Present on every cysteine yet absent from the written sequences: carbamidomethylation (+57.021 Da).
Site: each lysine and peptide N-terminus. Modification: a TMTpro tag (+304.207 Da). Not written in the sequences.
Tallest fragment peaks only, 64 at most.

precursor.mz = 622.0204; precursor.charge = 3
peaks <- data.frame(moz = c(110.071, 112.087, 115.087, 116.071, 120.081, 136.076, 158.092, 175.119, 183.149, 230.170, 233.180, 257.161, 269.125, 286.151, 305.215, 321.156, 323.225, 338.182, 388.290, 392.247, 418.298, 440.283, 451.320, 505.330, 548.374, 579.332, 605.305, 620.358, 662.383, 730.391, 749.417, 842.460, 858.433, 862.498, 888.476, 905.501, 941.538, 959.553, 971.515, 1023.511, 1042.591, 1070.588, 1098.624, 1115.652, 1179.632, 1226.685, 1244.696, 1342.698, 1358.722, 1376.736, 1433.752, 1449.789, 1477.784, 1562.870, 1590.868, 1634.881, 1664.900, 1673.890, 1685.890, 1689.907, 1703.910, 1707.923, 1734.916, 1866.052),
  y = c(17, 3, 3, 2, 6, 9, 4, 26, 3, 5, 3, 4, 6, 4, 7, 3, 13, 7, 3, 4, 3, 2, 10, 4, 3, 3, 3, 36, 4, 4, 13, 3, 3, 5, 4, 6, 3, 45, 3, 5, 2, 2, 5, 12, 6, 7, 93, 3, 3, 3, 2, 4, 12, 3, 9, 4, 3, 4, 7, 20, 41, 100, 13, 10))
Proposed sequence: SIDERPLSSSTLVR - 99%
PTMs: only the fixed ones
Elemental formula: C73[13C]7H139N21[15N]2O27
Error: +0.4 ppm
Matched intensity: 47%
Cleavages seen: 11 of 13
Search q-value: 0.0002
Precursor neutral mass: 1863.039 Da
Residues whose order the peaks leave open: E4-R5
Peaks accounted for:
imm(R-NH3): 112.087
y1-NH3: 158.092
y1: 175.119
y2-NH3: 257.161
int. ER: 286.151
cleaved tag: 305.215
b1: 392.247
b2: 505.330
b3: 620.358
y6: 662.383
b11-H2O 2+: 730.391
y7: 749.417
y8: 862.498
b5-NH3: 888.476
b5: 905.501
y9-H2O: 941.538
y9: 959.553
y11-H2O: 1226.685
y11: 1244.696
y12-NH3: 1342.698
b10-H2O: 1358.722
b10: 1376.736
a11: 1449.789
b11: 1477.784
a12: 1562.870
b12: 1590.868

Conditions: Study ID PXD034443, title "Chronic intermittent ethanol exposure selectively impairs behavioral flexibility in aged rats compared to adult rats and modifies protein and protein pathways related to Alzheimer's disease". Biological source: Rattus norvegicus. Experimental condition: material: hippocampus; time: young adult (8 weeks old at start); tmt mix: ethanol gavage and water gavage rats; fraction: 21. The protease used was trypsin. The mass spectrometer used for acquisition was Q Exactive HF.